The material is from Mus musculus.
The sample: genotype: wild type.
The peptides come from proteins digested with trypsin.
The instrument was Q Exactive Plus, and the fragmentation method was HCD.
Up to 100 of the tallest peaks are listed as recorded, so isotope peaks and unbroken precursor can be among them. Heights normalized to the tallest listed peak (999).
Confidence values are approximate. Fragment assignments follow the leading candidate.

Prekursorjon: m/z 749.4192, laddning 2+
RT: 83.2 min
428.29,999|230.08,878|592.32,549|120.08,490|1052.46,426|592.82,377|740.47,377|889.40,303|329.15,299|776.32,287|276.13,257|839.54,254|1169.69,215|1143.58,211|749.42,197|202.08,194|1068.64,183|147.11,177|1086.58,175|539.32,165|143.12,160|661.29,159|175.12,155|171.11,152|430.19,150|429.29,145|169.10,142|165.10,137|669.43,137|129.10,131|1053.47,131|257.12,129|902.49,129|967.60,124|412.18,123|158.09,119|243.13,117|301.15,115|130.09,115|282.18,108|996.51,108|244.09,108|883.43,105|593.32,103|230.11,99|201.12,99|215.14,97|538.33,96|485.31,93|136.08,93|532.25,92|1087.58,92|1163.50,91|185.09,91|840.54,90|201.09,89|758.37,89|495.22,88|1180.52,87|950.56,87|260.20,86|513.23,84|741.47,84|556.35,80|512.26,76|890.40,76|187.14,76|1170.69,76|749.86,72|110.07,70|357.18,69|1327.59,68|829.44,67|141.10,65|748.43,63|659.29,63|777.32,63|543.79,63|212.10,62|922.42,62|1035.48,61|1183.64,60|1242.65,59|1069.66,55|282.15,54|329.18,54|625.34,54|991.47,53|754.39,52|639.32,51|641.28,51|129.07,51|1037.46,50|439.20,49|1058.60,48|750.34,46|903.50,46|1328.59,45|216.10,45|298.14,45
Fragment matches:
m/z 129.10: y1-H2O
m/z 130.09: y1-NH3
m/z 147.11: y1
m/z 202.08: a2
m/z 230.08: b2
m/z 260.20: y2
m/z 282.18: int PAL
m/z 301.15: a3
m/z 329.15: b3
m/z 329.18: int TQV
m/z 412.18: b4-H2O
m/z 428.29: y4
m/z 429.29: y4+i
m/z 513.23: b5-H2O
m/z 539.32: y5-NH3
m/z 556.35: y5
m/z 659.29: b6
m/z 669.43: y6
m/z 740.47: y7
m/z 741.47: y7+i
m/z 749.42: precursor²⁺
m/z 758.37: b7
m/z 839.54: y8
m/z 840.54: y8+i
m/z 950.56: y9-NH3
m/z 967.60: y9
m/z 1068.64: y10
m/z 1169.69: y11
m/z 1170.69: y11+i
Hits: {"[+57.0215]-GDVTTQVALQPALK": "favoured, 65%", "GD[+57.0215]VTTQVALQPALK": "outside chance, 10%"}
The site of the modification is ambiguous.